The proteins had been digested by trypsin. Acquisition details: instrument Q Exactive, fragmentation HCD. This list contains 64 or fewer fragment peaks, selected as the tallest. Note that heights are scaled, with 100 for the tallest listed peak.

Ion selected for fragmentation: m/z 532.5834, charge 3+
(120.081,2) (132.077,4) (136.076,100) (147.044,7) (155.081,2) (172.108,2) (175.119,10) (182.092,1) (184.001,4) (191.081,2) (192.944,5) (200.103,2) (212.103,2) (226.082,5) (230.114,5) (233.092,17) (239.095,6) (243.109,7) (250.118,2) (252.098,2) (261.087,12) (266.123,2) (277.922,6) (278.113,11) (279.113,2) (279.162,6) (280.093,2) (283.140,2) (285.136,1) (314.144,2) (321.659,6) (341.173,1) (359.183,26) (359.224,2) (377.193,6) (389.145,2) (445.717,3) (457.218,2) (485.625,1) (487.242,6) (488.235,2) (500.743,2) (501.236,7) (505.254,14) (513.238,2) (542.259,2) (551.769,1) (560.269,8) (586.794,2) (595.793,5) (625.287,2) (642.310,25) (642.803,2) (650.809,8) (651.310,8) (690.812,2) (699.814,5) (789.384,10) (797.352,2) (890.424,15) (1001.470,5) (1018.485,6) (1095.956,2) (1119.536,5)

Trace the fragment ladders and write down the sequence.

The neutral mass calculated from the precursor m/z 532.5834 and charge 3+ is 1594.728 Da.

y series, read from the C-terminus, starting from water plus a proton (19.018):
y1 175.119: +156.101 = R
y ion 377.193: +202.074 = possibly A + M, or D + S (order not shown)
y ion 505.254: +128.061 = Q
y ion 642.310: +137.056 = H
y ion 789.384: +147.074 = F
y ion 890.424: +101.040 = T
y ion 1018.485: +128.061 = Q
y ion 1119.536: +101.051 = T
The last y ion falls 476.20 short of MH+, which corresponds to a stretch of undetermined residues

These singly charged ions give only part of the sequence: {476.20}TQTFHQ{202.074}R.

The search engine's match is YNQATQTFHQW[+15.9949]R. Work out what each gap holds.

YNQA accounts for the 476.20 gap (calc. 476.202).
W[+15.9949] accounts for the 202.074 gap (calc. 202.074).
The whole peptide comes to 1594.728 Da, against 1594.728 measured.

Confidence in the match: fairly high, 90%
Fragment annotation:
m/z 120.081: imm. F
m/z 136.076: imm. Y
m/z 172.108: internal QA-CO
m/z 175.119: y1
m/z 200.103: internal QA
m/z 212.103: internal TQ-H2O
m/z 230.114: internal TQ
m/z 243.109: internal NQ
m/z 250.118: a2
m/z 261.087: b2-NH3
m/z 266.123: internal HQ
m/z 278.113: b2
m/z 285.136: internal FH
m/z 314.144: internal NQA
m/z 321.659: y4++
m/z 359.183: y2-H2O
m/z 377.193: y2
m/z 389.145: b3-NH3
m/z 445.717: y6++
m/z 487.242: y3-H2O
m/z 500.743: y7-H2O++
m/z 501.236: y7-NH3++
m/z 505.254: y3
m/z 560.269: y8++
m/z 595.793: y9++
m/z 625.287: y4-NH3
m/z 642.310: y4
m/z 650.809: y10-H2O++
m/z 651.310: y10-NH3++
m/z 789.384: y5
m/z 890.424: y6
m/z 1018.485: y7
m/z 1119.536: y8